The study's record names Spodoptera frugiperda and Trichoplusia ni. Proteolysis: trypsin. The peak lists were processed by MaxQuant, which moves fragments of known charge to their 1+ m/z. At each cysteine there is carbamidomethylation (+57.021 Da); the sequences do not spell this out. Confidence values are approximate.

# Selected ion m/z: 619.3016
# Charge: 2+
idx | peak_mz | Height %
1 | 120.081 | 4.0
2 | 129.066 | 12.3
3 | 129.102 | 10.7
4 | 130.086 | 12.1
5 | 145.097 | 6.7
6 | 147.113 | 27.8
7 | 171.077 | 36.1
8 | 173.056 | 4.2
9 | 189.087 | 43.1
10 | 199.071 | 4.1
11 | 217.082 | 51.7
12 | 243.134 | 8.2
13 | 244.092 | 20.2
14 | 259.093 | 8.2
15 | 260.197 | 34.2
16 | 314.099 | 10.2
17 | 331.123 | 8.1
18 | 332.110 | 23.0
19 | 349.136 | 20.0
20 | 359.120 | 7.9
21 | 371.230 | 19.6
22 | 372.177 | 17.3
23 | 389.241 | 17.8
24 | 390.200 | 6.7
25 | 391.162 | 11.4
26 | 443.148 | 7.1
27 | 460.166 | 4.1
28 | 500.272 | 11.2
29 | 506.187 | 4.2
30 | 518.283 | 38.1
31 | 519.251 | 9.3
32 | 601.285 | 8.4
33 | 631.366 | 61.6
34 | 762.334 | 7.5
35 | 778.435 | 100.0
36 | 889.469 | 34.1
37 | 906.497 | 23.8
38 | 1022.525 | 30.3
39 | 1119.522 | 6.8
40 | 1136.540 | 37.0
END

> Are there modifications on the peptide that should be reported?
The answer is no.

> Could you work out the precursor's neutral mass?
1236.589 Da. Working: subtract the proton mass 1.00728 from the m/z, then multiply by 2.

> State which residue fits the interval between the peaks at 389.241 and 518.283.
A residue mass of 129.043, that of glutamate (E), matches the observed gap of 129.042.

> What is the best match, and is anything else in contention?
TDDQFLEEIK (prob. 99%)

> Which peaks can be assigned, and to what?
120.081 [immonium F]; 129.102 [y1-H2O]; 130.086 [y1-NH3]; 147.113 [y1]; 189.087 [a2]; 199.071 [b2-H2O]; 217.082 [b2]; 243.134 [internal LE]; 244.092 [internal DQ]; 259.093 [internal EE]; 260.197 [y2]; 314.099 [b3-H2O]; 332.110 [b3]; 359.120 [internal DDQ]; 371.230 [y3-H2O]; 372.177 [internal LEE]; 389.241 [y3]; 390.200 [internal FLE]; 391.162 [internal DQF]; 443.148 [b4-NH3]; 460.166 [b4]; 500.272 [y4-H2O]; 506.187 [internal DDQF]; 518.283 [y4]; 631.366 [y5]; 778.435 [y6]; 889.469 [y7-NH3]; 906.497 [y7]; 1119.522 [y9-NH3]; 1136.540 [y9]

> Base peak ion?
m/z 778.435 is identified as y6, representing the last 6 residues (FLEEIK), charge 1+.